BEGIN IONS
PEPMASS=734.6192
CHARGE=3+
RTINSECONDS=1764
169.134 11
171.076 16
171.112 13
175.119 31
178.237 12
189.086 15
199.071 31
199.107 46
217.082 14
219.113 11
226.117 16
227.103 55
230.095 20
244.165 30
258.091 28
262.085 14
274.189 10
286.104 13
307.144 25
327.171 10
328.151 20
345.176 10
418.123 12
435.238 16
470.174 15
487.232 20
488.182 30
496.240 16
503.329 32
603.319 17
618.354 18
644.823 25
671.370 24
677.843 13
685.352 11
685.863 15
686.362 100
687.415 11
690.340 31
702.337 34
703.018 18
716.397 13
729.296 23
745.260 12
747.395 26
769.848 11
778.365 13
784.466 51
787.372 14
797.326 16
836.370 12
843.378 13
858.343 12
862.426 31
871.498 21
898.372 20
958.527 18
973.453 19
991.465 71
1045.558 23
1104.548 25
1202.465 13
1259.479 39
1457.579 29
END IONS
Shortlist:
1. PETC[Carbamidomethyl]PC[Carbamidomethyl]PTGGSC[Carbamidomethyl]TC[Carbamidomethyl]SDKC[Carbamidomethyl]K, probability 99%
Mods: carbamidomethylation on C4, carbamidomethylation on C6, carbamidomethylation on C12, carbamidomethylation on C14 and carbamidomethylation on C18
Theoretical neutral mass: 2200.8316 Da
Error: +1.9 ppm
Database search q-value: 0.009
Precursor neutral mass: 2200.836 Da
Cleavage: one end was not made by the enzyme
Peak assignments: 199.107 [a(2)], 227.103 [b(2)], 307.144 [y(2)], 328.151 [b(3)], 418.123 [int C[Carbamidomethyl]PC[Carbamidomethyl]], 435.238 [y(3)], 470.174 [b(4)-H2O], 488.182 [b(4)], 729.296 [y(13)(2+)], 745.260 [b(6)], 797.326 [y(6)], 898.372 [y(7)], 1202.465 [y(10)], 1259.479 [y(11)], 1457.579 [y(13)]

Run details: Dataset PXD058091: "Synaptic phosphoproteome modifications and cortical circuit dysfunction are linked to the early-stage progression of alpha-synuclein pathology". Sample source (organism): Mus musculus. Conditions of this sample: strain: C57; material: sensorimotor cortex homogenate; treatment: alpha-synuclein preformed fibrils; time: 3 months post-injection; extract: phosphopeptide enrichment (PolyMAC). Protein cleavage by trypsin. Acquired on Orbitrap Fusion Lumos with HCD.